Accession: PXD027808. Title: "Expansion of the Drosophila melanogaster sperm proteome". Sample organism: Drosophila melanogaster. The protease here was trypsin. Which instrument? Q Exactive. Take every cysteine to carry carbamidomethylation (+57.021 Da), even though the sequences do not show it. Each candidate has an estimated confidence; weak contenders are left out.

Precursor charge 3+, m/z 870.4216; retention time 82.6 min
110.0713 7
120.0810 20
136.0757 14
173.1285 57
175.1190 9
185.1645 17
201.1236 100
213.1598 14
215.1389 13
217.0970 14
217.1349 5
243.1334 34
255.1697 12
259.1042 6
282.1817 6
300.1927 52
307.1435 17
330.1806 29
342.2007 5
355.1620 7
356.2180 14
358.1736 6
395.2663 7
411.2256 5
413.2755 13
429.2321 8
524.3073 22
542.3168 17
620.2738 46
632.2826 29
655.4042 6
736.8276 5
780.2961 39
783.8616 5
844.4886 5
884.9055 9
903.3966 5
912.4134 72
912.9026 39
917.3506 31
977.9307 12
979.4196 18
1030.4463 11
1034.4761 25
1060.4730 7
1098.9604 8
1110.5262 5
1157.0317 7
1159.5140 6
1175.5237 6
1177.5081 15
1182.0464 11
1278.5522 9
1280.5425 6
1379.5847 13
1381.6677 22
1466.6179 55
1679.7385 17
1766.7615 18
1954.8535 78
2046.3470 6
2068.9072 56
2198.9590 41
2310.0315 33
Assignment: SLVLEIMGSNVSTTFIHCPSECK
Chance of being right: 99%
Other possibilities: nothing close
Molecular formula: C111H181N29O37S3 | Calculated mass: 2608.2335 Da | Precursor mass error: +3.6 ppm | Matched intensity: 70% | Bond coverage: 17 of 22 | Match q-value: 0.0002 | Observed mass: 2608.243 Da
Fragment matches:
- 201.1236: b2
- 1954.8535: y17
- 912.4134: y16²⁺
- 173.1285: a2
- 1466.6179: y12
- 300.1927: b3
- 620.2738: y5
- 780.2961: y6
- 243.1334: int LE
- 2310.0315: y20
- 917.3506: y7
- 1034.4761: y18²⁺
- 524.3073: b5-H2O
- 120.0810: imm F
- 1766.7615: y15
- 542.3168: b5
- 185.1645: int LV-CO
- 1679.7385: y14
- 307.1435: y2
- 1177.5081: y9
- 356.2180: int LEI
- 213.1598: int LV
- 215.1389: int LE-CO
- 1379.5847: y11
- 413.2755: b4
- 977.9307: y17²⁺
- 1030.4463: y8
- 1278.5522: y10
- 110.0713: imm H
- 395.2663: b4-H2O
- 358.1736: int GSNV
- 655.4042: b6
- 1159.5140: y9-H2O
- 282.1817: b3-H2O
- 259.1042: int GSN
- 903.3966: y16-H2O²⁺
- 342.2007: int VLE